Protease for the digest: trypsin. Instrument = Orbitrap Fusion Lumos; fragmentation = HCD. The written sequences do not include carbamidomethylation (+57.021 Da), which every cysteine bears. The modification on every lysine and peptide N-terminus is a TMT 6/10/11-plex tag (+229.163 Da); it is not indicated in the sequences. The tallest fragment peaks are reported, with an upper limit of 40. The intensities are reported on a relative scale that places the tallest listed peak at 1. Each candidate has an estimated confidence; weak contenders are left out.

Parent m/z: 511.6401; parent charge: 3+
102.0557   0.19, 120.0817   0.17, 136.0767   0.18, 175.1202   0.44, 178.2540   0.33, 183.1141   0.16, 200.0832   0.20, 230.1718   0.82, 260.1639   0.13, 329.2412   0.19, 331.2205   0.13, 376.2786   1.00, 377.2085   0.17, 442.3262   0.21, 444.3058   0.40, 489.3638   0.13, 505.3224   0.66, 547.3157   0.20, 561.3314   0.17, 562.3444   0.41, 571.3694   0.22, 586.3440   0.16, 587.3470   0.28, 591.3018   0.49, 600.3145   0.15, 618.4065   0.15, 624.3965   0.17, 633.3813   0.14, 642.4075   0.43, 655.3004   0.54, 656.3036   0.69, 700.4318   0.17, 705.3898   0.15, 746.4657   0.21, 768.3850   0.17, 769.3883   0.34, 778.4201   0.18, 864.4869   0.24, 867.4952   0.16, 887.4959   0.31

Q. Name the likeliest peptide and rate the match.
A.
1. TLPTISEGEK | firm, 99%

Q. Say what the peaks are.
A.
y(1) 376.28
cleaved tag 230.17
y(2) 505.32
b(4) 642.41
y(3) 562.34
b(2) 444.31
Imm-E 102.06
y(5) 778.42
b(4)-H2O 624.40
b(1) 331.22

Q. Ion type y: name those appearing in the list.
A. y1, y2, y3 and y5.